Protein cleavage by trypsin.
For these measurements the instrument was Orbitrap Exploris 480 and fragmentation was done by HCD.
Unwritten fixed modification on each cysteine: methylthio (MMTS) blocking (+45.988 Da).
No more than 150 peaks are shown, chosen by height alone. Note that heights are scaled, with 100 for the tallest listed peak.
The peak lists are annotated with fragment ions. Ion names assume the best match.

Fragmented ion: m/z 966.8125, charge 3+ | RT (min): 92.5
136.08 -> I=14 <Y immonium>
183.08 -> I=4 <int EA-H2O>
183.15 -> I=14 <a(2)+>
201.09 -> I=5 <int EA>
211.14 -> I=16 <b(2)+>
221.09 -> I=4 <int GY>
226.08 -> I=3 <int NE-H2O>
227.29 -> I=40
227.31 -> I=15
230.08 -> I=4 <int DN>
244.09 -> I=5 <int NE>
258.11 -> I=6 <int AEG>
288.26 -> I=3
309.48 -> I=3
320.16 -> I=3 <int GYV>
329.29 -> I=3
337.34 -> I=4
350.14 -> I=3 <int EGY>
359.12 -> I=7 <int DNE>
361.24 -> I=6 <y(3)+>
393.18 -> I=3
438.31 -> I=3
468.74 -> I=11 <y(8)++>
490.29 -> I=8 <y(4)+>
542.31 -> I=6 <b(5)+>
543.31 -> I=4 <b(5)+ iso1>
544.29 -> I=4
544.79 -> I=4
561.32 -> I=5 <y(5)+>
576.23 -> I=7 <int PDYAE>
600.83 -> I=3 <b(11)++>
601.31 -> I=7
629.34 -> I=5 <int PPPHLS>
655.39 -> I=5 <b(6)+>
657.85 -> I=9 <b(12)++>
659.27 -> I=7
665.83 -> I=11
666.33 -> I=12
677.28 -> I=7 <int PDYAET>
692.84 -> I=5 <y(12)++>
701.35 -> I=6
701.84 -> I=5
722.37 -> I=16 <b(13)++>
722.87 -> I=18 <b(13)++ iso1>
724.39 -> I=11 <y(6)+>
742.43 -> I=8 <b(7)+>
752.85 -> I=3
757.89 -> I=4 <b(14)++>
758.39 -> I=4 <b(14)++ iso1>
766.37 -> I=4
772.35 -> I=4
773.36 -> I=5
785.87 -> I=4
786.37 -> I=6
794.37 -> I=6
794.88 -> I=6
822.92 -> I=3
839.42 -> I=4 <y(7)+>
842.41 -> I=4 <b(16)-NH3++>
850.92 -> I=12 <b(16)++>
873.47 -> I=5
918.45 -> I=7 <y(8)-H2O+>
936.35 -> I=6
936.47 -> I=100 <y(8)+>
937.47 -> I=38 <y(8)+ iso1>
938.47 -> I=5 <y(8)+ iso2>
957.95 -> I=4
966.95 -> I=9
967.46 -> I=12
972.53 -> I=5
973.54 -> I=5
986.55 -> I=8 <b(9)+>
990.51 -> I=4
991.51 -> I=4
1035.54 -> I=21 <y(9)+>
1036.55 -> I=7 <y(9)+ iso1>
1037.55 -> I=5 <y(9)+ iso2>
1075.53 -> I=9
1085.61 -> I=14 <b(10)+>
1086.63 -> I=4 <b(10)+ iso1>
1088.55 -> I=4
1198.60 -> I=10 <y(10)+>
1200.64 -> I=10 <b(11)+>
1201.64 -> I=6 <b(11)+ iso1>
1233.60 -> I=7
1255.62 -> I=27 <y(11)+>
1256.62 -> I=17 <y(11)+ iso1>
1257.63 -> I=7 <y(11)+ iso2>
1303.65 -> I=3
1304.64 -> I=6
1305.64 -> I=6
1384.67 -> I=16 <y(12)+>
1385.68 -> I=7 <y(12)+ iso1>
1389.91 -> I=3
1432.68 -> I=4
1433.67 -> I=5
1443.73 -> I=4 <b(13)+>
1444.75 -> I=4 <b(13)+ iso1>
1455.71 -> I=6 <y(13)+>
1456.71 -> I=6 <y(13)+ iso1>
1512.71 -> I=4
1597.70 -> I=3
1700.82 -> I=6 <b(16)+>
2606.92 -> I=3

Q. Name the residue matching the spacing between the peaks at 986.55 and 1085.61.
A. The observed gap, 99.06, agrees with the residue mass of valine (V), 99.07.

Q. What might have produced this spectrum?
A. IPPPHLSPFVDNEAEGYVPDYAETIK (very high, 99%)

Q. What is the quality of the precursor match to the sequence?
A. Expected m/z 966.8114; deviation +1.1 ppm.

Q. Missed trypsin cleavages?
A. None present.